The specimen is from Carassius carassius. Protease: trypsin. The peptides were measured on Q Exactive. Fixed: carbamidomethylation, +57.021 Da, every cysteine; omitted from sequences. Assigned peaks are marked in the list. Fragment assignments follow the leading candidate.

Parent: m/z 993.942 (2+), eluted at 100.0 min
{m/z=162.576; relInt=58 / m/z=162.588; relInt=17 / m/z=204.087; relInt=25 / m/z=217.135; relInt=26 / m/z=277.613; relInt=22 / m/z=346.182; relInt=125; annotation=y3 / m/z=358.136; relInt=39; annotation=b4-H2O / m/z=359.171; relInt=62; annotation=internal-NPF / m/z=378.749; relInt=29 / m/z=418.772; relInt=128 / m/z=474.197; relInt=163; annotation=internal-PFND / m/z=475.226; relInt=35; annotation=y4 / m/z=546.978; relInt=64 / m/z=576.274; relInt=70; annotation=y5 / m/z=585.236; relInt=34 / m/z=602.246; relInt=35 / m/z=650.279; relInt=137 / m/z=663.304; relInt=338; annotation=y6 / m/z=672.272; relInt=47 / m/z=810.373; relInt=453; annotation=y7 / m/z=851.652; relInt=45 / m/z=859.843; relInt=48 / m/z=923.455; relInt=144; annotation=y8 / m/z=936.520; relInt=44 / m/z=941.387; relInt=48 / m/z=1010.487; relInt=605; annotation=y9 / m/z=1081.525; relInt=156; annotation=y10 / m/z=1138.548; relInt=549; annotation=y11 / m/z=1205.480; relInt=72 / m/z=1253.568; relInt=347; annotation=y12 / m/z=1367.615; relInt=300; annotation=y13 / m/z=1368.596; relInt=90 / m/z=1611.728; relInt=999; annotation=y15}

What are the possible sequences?
SSSNPFNDGASLFSTEGNR (confidence 99%)

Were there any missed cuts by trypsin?
None were missed.

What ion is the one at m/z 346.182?
m/z 346.182 is identified as y3, representing the last 3 residues (GNR), charge 1+.